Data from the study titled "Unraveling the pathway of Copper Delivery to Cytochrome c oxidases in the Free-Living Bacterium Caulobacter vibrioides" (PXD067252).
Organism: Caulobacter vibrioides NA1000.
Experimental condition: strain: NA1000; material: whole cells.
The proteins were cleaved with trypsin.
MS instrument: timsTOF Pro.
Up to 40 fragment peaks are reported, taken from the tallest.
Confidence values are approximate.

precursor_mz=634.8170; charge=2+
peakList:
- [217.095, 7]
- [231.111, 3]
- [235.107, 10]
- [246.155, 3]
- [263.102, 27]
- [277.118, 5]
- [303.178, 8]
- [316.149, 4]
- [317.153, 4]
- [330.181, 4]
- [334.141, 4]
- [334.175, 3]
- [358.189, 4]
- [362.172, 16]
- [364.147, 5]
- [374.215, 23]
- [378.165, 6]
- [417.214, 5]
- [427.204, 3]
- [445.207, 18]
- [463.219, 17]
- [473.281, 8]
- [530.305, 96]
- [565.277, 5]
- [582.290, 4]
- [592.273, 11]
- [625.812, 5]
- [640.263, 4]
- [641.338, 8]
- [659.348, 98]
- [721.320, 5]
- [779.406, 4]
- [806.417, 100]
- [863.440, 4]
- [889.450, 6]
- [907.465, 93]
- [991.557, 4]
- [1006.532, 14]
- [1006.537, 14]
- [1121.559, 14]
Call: FDVTFEGVAGAR (99%)
Modified residues: none | Theoretical neutral mass: 1267.6197 Da | Bonds covered: 10 of 11 | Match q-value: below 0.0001 | Protein: Polyferredoxin protein fixG (fixG, A0A0H3C861) | Location: 419-430
Annotation: y2+ = 246.16, y3+ = 303.18, y4+ = 374.22, y5+ = 473.28, y6+ = 530.31, y7+ = 659.35, y7++ = 330.18, y8+ = 806.42, y9+ = 907.47, y10+ = 1006.53, y11+ = 1121.56, b2+ = 263.10, b3+ = 362.17, b4+ = 463.22, y7-H2O+ = 641.34, y9-H2O+ = 889.45, b4-H2O+ = 445.21, b5-H2O+ = 592.27, b6-H2O+ = 721.32, a2+ = 235.11, a3+ = 334.18, p-H2O++ = 625.81, int(FE) = 277.12, int(DVT) = 316.15, int(FEG) = 334.14, int(TFE) = 378.17